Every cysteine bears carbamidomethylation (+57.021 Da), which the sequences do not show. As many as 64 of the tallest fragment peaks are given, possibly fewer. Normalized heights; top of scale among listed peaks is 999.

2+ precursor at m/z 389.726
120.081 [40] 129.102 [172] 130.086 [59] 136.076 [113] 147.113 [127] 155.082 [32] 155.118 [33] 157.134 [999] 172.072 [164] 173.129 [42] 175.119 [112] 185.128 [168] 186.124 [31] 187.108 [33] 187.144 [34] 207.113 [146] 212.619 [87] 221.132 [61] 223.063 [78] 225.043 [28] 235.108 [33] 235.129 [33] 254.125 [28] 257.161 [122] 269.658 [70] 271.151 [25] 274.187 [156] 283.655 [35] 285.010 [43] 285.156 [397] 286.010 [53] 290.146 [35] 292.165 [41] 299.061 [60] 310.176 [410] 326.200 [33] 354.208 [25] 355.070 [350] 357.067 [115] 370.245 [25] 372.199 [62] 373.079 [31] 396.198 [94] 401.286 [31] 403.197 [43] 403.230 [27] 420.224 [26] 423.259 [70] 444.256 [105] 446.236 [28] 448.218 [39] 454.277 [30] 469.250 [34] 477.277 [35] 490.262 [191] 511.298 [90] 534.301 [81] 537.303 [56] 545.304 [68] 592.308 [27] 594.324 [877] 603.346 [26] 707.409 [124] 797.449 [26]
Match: ALGNIYK
Assignment confidence: near certain
Modifications: none
Share of listed intensity explained: 56%
Cleavages seen: 6 of 6
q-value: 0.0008
From protein: 40s ribosomal protein s23 (A0A0F7SK38)
Precursor neutral mass: 777.437 Da
Order taken from the database: none
Fragment assignments:
y1: 147.113
y2: 310.176
y3: 423.259
y4: 537.303
y5: 594.324
y6: 707.409
y6++: 354.208
b2: 185.128
y1-H2O: 129.102
y1-NH3: 130.086
y2-H2O: 292.165
a2: 157.134
internal GN: 172.072
internal LGN: 285.156
internal GNIY: 448.218
Imm-Y: 136.076

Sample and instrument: Species sampled: Phaffia rhodozyma. Protein cleavage by trypsin. Precursors were fragmented using HCD; instrument: Q Exactive HF-X.